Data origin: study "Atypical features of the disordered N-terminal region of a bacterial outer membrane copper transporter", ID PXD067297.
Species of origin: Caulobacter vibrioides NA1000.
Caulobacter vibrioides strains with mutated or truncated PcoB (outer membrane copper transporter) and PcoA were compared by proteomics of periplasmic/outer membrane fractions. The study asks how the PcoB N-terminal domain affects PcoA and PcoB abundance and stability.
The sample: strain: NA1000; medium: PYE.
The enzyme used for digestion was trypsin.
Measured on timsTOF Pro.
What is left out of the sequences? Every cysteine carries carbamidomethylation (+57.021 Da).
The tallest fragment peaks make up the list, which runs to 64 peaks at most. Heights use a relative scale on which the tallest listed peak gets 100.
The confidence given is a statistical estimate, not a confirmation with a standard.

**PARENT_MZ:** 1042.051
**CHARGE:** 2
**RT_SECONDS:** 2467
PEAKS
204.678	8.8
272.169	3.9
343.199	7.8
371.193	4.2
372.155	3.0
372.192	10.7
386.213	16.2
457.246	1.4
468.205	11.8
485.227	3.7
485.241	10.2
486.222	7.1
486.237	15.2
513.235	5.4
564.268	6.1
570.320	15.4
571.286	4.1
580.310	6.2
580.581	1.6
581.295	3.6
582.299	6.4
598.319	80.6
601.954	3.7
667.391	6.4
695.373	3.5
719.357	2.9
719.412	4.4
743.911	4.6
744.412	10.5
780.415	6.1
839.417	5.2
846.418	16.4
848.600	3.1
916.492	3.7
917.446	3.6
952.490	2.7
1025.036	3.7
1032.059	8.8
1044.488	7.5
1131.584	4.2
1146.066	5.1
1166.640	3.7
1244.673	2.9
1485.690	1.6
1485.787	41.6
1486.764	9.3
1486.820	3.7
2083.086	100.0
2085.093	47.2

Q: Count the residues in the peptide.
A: 19 residues long.

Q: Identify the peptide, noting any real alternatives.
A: INQEIPGSLTLAQFNANPR - secure

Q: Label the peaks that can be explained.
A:
272.17: y2
386.21: y3
457.25: y4
571.29: y5
846.42: y7
917.45: y8
1131.58: y10
1244.67: y11
1485.79: y14
485.24: b4
598.32: b5
695.37: b6
839.42: b8
1166.64: b11
468.21: b4-17
580.31: b5-18
581.30: b5-17
570.32: a5
2083.09: p
371.19: int(QEI)